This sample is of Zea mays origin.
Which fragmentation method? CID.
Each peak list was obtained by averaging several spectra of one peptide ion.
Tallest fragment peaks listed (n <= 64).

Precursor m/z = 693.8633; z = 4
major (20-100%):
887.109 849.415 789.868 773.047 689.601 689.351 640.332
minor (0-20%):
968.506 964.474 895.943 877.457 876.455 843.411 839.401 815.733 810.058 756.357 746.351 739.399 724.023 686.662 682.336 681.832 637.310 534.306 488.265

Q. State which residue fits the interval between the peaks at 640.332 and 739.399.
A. The residue mass of valine (V) is 99.068, which matches the gap of 99.067.

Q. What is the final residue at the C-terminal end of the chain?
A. K = lysine.

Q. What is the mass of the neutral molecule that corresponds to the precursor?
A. Multiplying (m/z − 1.00728) by 4 gives a neutral mass of 2771.424 Da.

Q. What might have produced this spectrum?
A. LLTQFLEHLVSEGSQDVHVHN(deam)ALGK (high, 99%)

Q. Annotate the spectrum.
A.
- 488.265: y(9)^2+
- 637.310: y(23)^4+
- 640.332: y(6)
- 681.832: y(13)^2+
- 682.336: y(13)^2+ M+1
- 689.351: p-H2O^4+
- 689.601: p-NH3^4+
- 724.023: y(20)^3+
- 739.399: y(7)
- 746.351: y(14)^2+
- 773.047: y(21)^3+
- 789.868: y(15)^2+
- 815.733: y(22)^3+
- 839.401: y(16)^2+
- 849.415: y(23)^3+
- 876.455: y(8)
- 887.109: y(24)^3+
- 895.943: y(17)^2+
- 964.474: y(18)^2+